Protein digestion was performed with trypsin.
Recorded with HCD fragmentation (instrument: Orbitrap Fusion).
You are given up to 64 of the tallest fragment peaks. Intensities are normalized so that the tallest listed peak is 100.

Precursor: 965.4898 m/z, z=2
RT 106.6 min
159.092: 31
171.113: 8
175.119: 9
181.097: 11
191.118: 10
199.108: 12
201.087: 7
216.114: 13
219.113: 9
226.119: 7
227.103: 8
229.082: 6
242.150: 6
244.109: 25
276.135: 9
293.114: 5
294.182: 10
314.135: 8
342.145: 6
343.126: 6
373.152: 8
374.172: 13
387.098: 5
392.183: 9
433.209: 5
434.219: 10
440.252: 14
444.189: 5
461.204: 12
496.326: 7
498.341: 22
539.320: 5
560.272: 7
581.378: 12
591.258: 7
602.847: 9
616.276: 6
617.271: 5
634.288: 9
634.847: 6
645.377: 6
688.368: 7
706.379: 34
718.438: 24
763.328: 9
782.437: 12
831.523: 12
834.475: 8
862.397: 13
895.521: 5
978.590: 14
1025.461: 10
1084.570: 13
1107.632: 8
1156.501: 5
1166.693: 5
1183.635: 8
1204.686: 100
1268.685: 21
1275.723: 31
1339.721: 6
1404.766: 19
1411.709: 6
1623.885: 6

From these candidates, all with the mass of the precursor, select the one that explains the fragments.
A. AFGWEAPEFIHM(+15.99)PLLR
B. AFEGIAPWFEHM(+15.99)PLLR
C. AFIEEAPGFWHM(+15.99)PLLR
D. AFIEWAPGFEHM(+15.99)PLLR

Choice A (AFGWEAPEFIHM(+15.99)PLLR).

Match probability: 0.99
Explained peaks: 159.092 [imm. W], 175.119 [y1], 191.118 [a2], 219.113 [b2], 276.135 [b3], 373.152 [internal-GWE], 374.172 [internal-PEF], 444.189 [internal-GWEA], 498.341 [y4], 581.378 [y5-CH4SO], 591.258 [b5], 602.847 [y10-CH4SO++], 634.847 [y10++], 645.377 [y5], 718.438 [y6-CH4SO], 782.437 [y6], 831.523 [y7-CH4SO], 895.521 [y7], 978.590 [y8-CH4SO], 1107.632 [y9-CH4SO], 1204.686 [y10-CH4SO], 1268.685 [y10], 1275.723 [y11-CH4SO], 1339.721 [y11], 1404.766 [y12-CH4SO]